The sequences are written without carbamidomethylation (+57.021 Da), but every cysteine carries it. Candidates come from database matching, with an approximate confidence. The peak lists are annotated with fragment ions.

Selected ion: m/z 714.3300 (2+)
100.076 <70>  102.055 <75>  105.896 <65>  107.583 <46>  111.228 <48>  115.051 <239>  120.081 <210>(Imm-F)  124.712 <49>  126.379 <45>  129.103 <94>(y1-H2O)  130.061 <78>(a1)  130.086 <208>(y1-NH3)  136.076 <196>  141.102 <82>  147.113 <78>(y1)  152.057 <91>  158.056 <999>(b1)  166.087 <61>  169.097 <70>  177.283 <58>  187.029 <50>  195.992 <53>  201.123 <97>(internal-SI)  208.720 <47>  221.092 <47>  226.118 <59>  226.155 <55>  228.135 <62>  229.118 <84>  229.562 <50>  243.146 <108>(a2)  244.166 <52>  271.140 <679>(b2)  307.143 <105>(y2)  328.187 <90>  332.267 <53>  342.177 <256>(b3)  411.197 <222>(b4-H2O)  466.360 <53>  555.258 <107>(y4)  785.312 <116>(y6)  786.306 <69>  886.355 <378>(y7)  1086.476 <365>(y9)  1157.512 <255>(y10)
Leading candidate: [Carbamyl]-NIASITDDTFCK - secure
PTMs: carbamylation on the N-terminus
Chemical formula: C59H94N16O23S
Theoretical neutral mass: 1426.6398 Da
Mass error: +3.9 ppm
Intensity explained: 68%
From protein: Mimecan (OGN, P20774)
Residues: 245-256
Species: Homo sapiens
Observed mass: 1426.645 Da
Residues whose order the peaks leave open: S4-I5, T9-F10

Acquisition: Sample source (organism): Homo sapiens. Tissue lysis, tryptic digestion, phosphopeptide enrichment, LC-MS/MS on a Q Exactive. Sample details: method: Q Exactive. Peptide fragmentation: HCD.